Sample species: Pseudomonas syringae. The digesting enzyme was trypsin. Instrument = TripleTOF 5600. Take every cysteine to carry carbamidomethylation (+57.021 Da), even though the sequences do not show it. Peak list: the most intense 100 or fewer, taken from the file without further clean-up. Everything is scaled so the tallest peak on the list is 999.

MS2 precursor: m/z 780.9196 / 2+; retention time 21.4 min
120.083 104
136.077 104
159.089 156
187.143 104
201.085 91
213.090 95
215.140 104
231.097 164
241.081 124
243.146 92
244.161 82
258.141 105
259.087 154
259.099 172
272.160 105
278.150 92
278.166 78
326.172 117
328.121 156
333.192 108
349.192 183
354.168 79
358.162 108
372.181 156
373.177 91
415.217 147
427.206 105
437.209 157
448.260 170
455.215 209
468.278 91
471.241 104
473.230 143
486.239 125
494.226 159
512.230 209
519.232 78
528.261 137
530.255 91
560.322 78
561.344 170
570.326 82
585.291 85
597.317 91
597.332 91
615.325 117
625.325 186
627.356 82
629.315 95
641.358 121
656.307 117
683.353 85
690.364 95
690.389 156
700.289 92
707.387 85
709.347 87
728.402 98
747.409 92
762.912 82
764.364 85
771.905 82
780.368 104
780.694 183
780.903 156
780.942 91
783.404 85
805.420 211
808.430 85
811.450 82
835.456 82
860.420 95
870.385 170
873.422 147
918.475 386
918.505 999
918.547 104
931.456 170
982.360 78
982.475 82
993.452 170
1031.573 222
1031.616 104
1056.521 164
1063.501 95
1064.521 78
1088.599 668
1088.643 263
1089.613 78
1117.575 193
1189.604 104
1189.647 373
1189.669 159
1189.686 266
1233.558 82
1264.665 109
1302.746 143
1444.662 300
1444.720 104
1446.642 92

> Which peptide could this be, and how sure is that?
EELTGILDEIVAMK
Reliability: secure
Close rivals: none

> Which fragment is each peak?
[(231.097, "a2"), (241.081, "b2-H2O"), (259.099, "b2"), (272.160, "int LTG"), (278.150, "y2"), (349.192, "y3"), (354.168, "b3-H2O"), (358.162, "int LDE"), (372.181, "b3"), (448.260, "y4"), (455.215, "b4-H2O"), (473.230, "b4"), (512.230, "b5-H2O"), (530.255, "b5"), (561.344, "y5"), (625.325, "b6-H2O"), (690.389, "y6"), (707.387, "y13-H2O²⁺"), (771.905, "parent-H2O²⁺"), (805.420, "y7"), (918.505, "y8"), (982.475, "b9-H2O"), (1031.573, "y9"), (1088.599, "y10"), (1189.647, "y11"), (1302.746, "y12")]

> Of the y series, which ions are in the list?
y2, y3, y4, y5, y6, y7, y8, y9, y10, y11 and y12.

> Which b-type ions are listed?
b2, b3, b4 and b5.

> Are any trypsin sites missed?
There are none.